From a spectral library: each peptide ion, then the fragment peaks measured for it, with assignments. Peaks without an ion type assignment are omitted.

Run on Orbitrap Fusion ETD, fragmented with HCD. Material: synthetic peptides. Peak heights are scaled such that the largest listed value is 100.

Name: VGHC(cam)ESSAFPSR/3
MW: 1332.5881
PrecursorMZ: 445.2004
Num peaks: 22
102.055 6 Imm-E
110.071 41 Imm-H
120.081 73 Imm-F
129.102 39 a_2
131.081 3 int. SA-CO
133.043 4 Imm-C(cam)
157.097 3 b_2
159.076 7 int. SA
175.118 19 y_1
180.105 17 y_3++
253.639 7 y_4++
262.150 6 y_2
341.192 7 y_3-H2O
342.181 6 y_3-NH3
359.203 100 y_3
506.270 35 y_4
577.308 22 y_5
664.336 5 y_6
739.282 6 b_7-H2O
757.297 4 b_7
810.321 12 b_8-H2O
828.336 17 b_8
Probability correct: 0.90

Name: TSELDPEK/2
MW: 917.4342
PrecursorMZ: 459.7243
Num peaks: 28
102.055 10 Imm-E
129.102 17 y_1-H2O
130.086 10 y_1-NH3
147.113 20 y_1
161.092 42 a_2
171.076 11 b_2-H2O
189.087 38 b_2
199.071 2 int. SE-H2O
199.107 3 int. PE-CO
213.087 2 int. DP
217.082 10 int. SE
227.102 12 int. PE
258.144 2 y_2-H2O
276.155 6 y_2
300.119 15 b_3-H2O
318.129 6 b_3
355.196 4 y_3-H2O
373.208 100 y_3
400.196 2 y_7-H2O++
409.197 2 y_7++
488.235 20 y_4
528.229 4 b_5-H2O
546.245 2 b_5
601.319 37 y_5
712.348 12 y_6-H2O
730.360 69 y_6
799.384 5 y_7-H2O
817.393 42 y_7
Probability correct: 0.99

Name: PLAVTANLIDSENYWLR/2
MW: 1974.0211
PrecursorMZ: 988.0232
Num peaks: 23
136.076 7 Imm-Y
173.088 4 int. TA
175.118 17 y_1
183.149 37 a_2
211.144 47 b_2
227.176 6 int. LI
282.180 100 b_3
288.204 10 y_2
353.256 33 a_4
381.249 30 b_4
474.282 9 y_3
553.330 6 b_6
751.391 8 y_5
967.453 52 y_7
979.499 10 precursor-NH3++
1082.491 65 y_8
1195.570 68 y_9
1308.657 25 y_10
1422.694 38 y_11
1493.730 36 y_12
1594.787 58 y_13
1693.843 8 y_14
1764.913 6 y_15
Probability correct: 0.90

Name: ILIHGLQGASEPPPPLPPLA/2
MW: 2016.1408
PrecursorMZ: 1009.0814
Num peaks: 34
110.071 1 Imm-H
167.117 1 int. PP-CO
183.148 3 int. PL-CO
195.112 3 int. PP
203.138 1 y_2
211.144 7 int. PL
300.191 14 y_3
308.197 8 int. PPL
397.244 100 y_4
405.249 3 int. PPPL
477.318 1 b_4
502.302 12 int. PPPPL
534.338 1 b_5
608.828 2 b_12++
647.423 2 b_6
704.437 8 y_7
705.893 3 b_14++
775.480 5 b_7
801.484 3 y_8
832.500 2 b_8
898.533 10 y_9
903.539 8 b_9
972.560 1 b_10-H2O
990.572 3 b_10
1091.618 3 a_11
1101.613 10 b_11-H2O
1102.603 5 b_11-H2O M+1
1119.613 22 b_11
1216.660 6 b_12
1313.707 2 b_13
1314.706 2 b_13 M+1
1602.884 1 b_16-H2O
1620.916 6 b_16
1621.908 7 b_16 M+1
Probability correct: 0.99